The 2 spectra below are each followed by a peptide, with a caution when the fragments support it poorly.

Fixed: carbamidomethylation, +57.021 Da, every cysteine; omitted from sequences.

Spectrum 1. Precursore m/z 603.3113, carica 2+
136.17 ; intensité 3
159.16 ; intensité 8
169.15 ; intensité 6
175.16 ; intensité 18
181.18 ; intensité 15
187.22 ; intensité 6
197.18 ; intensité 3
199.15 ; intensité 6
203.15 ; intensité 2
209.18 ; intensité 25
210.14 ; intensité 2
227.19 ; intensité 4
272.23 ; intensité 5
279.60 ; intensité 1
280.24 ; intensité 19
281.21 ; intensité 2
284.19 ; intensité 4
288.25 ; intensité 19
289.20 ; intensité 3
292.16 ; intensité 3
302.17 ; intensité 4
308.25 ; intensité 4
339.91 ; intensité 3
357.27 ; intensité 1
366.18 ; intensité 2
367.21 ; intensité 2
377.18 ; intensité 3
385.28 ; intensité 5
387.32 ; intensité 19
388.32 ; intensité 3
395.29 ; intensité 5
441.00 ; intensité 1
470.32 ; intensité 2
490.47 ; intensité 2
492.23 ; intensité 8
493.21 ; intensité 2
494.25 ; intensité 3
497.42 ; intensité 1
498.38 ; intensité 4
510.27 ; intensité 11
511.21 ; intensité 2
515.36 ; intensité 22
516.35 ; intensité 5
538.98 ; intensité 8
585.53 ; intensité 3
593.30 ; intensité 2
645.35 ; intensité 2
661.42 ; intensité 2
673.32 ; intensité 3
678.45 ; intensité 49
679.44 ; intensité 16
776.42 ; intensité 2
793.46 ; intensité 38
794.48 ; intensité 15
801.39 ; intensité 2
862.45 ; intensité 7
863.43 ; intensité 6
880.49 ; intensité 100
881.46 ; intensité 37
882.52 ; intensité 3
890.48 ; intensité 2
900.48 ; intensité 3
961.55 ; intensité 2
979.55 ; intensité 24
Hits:
  EPVSDYQVLR, low, 60%
Measured neutral mass: 1204.608 Da
Peak labels:
862.45	y7-H2O
863.43	y7-NH3

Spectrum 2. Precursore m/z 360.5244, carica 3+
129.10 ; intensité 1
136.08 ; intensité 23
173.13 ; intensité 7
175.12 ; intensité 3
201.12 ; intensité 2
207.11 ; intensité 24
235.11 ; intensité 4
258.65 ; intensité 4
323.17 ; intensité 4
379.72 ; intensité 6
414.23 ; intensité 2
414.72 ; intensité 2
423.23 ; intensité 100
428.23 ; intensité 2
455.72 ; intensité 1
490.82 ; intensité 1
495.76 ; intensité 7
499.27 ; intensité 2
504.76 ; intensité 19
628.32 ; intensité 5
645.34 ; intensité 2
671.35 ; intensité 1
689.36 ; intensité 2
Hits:
  AYSIENARR, very high, 99%
Theoretical neutral mass: 1078.5520 Da
Share of listed intensity explained: 96%
Measured neutral mass: 1078.551 Da
Peak labels:
136.08	imm. Y
173.13	internal SI-CO
175.12	y1
201.12	internal SI
207.11	a2
235.11	b2
258.65	y4++
323.17	y5++
379.72	y6++
414.23	y7-H2O++
414.72	y7-NH3++
423.23	y7++
495.76	y8-H2O++
499.27	y4-NH3
504.76	y8++
628.32	y5-NH3
645.34	y5

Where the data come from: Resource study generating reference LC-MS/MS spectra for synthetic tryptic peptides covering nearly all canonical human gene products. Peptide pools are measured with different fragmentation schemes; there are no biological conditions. Fragmented using HCD. The sample consists of synthetic peptides.